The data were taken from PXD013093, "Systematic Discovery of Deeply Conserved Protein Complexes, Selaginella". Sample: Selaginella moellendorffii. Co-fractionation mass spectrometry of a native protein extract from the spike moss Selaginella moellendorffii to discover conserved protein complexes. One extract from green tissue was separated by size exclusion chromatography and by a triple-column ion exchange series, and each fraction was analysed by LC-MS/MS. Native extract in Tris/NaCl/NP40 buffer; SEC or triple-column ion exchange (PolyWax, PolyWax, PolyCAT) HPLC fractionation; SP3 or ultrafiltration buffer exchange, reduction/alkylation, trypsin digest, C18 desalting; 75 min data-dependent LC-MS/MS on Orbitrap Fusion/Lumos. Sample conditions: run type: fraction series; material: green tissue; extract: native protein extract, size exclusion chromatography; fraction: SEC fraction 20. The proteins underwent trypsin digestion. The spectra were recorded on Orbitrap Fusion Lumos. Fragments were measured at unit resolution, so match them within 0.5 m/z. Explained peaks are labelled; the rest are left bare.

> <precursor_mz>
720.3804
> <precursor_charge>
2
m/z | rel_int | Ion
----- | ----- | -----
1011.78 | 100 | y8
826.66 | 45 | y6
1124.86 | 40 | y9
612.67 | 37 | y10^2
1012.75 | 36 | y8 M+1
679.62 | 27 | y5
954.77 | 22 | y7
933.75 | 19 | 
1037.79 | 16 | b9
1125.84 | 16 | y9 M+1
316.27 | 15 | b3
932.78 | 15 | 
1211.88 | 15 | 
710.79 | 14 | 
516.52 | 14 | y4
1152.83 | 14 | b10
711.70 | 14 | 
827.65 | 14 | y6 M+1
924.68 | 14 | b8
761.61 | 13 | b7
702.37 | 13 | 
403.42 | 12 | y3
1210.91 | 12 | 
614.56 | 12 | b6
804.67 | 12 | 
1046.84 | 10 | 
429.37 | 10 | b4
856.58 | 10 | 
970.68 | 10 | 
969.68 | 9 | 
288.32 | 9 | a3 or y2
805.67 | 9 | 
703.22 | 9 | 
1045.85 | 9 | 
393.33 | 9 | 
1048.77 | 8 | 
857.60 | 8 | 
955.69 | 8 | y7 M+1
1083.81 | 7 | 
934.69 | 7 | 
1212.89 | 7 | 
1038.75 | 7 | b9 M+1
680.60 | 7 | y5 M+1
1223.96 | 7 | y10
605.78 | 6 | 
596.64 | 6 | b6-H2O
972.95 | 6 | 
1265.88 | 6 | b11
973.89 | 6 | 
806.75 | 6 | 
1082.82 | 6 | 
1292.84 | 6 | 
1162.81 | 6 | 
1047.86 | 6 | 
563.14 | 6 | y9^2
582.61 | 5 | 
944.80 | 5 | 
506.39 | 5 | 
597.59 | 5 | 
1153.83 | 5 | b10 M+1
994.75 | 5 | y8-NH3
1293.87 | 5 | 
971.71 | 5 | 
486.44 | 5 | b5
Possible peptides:
  SEVLGQFYLDLR [99%]
Mods: none | Monoisotopic mass: 1438.7456 Da | Matched intensity: 63% | Cleavages seen: 10 of 11 | Observed mass: 1438.746 Da